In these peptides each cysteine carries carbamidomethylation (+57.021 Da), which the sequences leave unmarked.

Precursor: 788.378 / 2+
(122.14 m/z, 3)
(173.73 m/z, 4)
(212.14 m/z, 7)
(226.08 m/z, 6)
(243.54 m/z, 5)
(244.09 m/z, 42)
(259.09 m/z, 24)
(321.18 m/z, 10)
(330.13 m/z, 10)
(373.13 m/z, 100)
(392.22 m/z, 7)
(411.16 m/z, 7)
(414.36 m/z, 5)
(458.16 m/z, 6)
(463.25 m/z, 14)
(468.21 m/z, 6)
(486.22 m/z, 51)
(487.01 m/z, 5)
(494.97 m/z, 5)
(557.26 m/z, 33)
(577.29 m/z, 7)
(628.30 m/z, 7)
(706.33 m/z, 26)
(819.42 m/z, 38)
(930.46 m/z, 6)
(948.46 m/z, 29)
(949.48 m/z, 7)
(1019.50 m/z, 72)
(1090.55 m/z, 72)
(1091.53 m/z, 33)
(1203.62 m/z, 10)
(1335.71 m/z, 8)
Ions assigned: 321.18: y3 +SSK; 392.22: y4 +A; 463.25: y5 +A; 577.29: y6 +N; 706.33: y7 +E; 819.42: y8 +I; 948.46: y9 +E; 1019.50: y10 +A; 1090.55: y11 +A; 1203.62: y12 +I; 244.09: b2 +(carb)-AE; 373.13: b3 +E; 486.22: b4 +I; 557.26: b5 +A; 628.30: b6 +A; 930.46: y9-H2O; 226.08: b2-H2O; 468.21: b4-H2O; 259.09: internal EE
Top hit: (carb)-AEEIAAEIENAASSK
ID confidence: 90%
Modified residues: carbamylation on the N-terminus
Formula: C64H106N18O28
Share of listed intensity explained: 84%
Cleavages seen: 11 of 14
Measured neutral mass: 1574.741 Da
Order taken from the database: A1-E2, S13-K15

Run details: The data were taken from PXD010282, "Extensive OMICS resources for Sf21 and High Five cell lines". The study's record names Spodoptera frugiperda and Trichoplusia ni. Sample details: strain: High Five; material: cells; extract: tryptic peptides, high pH reversed-phase prefractionated; method: MaxQuant Andromeda peak list, HCD FTMS. Peptides were generated by digestion with trypsin. Multiply charged fragments may be listed at their singly charged m/z, since the data were charge-deconvoluted.